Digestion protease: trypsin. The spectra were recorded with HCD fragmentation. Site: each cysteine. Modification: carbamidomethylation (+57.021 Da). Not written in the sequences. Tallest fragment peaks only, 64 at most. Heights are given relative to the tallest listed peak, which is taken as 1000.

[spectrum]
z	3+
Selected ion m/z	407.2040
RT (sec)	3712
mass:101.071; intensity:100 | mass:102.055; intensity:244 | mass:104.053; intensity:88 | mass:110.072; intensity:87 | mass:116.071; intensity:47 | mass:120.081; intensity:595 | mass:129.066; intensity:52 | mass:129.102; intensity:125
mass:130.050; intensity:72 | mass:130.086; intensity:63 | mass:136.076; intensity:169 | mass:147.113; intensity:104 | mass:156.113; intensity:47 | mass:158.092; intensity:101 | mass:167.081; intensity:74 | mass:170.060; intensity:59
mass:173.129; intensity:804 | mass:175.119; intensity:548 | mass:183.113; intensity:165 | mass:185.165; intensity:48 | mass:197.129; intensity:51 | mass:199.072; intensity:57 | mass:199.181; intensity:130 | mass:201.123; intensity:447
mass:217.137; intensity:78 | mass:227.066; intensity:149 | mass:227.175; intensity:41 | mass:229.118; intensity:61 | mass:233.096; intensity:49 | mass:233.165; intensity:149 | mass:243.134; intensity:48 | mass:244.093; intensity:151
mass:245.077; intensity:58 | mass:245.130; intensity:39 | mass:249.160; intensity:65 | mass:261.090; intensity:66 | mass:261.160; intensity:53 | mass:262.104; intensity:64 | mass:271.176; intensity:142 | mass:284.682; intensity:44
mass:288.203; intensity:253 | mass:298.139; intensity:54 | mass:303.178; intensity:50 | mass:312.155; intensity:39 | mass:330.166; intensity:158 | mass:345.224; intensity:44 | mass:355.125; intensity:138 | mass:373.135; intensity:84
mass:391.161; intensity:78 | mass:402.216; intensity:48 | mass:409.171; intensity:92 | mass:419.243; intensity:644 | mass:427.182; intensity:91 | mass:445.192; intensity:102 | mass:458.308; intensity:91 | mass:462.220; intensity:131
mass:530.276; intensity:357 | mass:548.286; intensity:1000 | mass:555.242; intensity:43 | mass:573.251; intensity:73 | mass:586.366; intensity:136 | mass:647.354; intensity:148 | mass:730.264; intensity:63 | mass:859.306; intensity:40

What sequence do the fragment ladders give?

For precursor m/z 407.2040 and charge 3+: neutral mass 1218.590 Da.

The y-ion series, read from the C-terminus, with a start of 19.018 (water plus a proton):
y1 175.119: +156.101 = R
y2 288.203: +113.084 = L/I
y3 419.243: +131.040 = M
y4 548.286: +129.043 = E
y5 647.354: +99.068 = V
What remains between the final y ion and the whole peptide (MH+)? 572.24 = an unread stretch

b series, N-terminal residue first, counted from a proton (1.007):
b2 201.123: +200.116 = a gap that fits L/I + S, or T + V (order open)
b3 330.166: +129.043 = E
b4 445.192: +115.026 = D
b5 573.251: +128.059 = Q

These singly charged ions give only part of the sequence: {200.116}EDQVEMLR. L stands for leucine or isoleucine, which have the same mass.

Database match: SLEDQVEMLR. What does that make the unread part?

200.116 Da is SL, whose residues add up to 200.116.
Its calculated mass is 1218.591 Da, and the precursor gives 1218.590.

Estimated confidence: firm, 99%
Fragment ions:
ion	m/z
y1	175.119
y2	288.203
y3	419.243
y4	548.286
y5	647.354
b2	201.123
b3	330.166
b4	445.192
b5	573.251
y1-17	158.092
y2-17	271.176
y3-17	402.216
y4-18	530.276
b2-18	183.113
b3-18	312.155
b4-18	427.182
b5-18	555.242
a2	173.129
ML-28 internal	217.137
ED-18 internal	227.066
VE internal	229.118
EM-28 internal	233.096
LE internal	243.134
DQ internal	244.093
ED internal	245.077
ML internal	245.130
EM internal	261.090
EDQ-18 internal	355.125
EDQ internal	373.135
imm Q	101.071
imm E	102.055
imm M	104.053